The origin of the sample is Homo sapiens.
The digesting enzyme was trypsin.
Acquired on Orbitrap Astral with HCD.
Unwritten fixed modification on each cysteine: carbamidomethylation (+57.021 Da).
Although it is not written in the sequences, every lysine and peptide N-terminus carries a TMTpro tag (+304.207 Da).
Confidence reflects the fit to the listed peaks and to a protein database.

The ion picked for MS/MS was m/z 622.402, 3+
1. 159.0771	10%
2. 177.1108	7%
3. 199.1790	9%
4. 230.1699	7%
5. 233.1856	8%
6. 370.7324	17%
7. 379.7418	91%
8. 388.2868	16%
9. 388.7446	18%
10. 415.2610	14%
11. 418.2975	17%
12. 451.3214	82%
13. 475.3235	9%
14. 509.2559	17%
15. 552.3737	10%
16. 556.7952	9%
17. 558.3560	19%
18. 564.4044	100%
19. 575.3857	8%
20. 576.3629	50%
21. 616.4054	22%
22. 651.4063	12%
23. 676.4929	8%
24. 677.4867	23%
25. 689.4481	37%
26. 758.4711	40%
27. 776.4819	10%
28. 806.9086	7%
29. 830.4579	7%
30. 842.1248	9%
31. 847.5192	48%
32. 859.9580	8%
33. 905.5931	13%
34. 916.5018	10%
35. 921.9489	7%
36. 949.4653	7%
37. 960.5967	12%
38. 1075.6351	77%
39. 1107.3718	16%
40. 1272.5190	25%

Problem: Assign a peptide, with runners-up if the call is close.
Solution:
#1 LGTLSALDILIK (99%)

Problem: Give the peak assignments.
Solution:
564.4044  y2
451.3214  y1
1075.6351  b8
576.3629  b3
847.5192  b6
758.4711  b5-H2O
689.4481  b4
677.4867  y3
616.4054  prec-H2O^3+
558.3560  b3-H2O
418.2975  b1
905.5931  y5
960.5967  b7
776.4819  b5
159.0771  GT internal
475.3235  b2

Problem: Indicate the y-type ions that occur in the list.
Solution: y1, y2, y3 and y5.

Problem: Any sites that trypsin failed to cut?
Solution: No missed sites.